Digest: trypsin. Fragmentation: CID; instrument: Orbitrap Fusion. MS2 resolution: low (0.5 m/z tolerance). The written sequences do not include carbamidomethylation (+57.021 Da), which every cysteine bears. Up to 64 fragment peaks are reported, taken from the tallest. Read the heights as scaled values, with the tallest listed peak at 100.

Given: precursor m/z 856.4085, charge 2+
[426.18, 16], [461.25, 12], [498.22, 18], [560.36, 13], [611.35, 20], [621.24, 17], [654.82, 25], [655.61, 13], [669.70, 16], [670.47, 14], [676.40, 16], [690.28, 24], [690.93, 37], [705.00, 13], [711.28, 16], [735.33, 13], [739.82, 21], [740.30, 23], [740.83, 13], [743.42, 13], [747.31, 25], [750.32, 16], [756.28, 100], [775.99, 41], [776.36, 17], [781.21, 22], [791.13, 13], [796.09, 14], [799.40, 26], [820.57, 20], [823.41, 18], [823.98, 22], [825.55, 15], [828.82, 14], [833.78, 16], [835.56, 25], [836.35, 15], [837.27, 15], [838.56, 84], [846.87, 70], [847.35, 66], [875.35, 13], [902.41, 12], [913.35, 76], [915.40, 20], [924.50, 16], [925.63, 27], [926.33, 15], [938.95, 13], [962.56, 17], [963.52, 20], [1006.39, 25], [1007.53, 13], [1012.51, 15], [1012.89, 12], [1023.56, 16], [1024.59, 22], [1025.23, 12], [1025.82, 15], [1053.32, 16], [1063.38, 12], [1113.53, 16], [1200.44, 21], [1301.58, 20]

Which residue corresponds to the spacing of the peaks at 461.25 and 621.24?
Gap: 159.99 | Match: cysteine (C) with carbamidomethylation | Residue mass: 160.03

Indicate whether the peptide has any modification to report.
No, none to report.

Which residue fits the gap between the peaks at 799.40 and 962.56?
A gap of 163.16 fits tyrosine (Y), residue mass 163.06.

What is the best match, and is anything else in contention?
LSPLTSTVYECQGEK [high]

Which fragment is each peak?
461.25 [y4], 621.24 [y5], 750.32 [y6], 756.28 [y13²⁺], 799.40 [b8], 847.35 [precursor-H2O²⁺], 913.35 [y7], 962.56 [b9], 1012.51 [y8], 1113.53 [y9], 1200.44 [y10], 1301.58 [y11]

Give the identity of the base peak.
The annotation at m/z 756.28 is y13²⁺, which stands for the last 13 residues (PLTSTVYECQGEK), charge 2+.

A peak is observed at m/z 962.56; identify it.
Identity of m/z 962.56: b9 - the first 9 residues (LSPLTSTVY), charge 1+.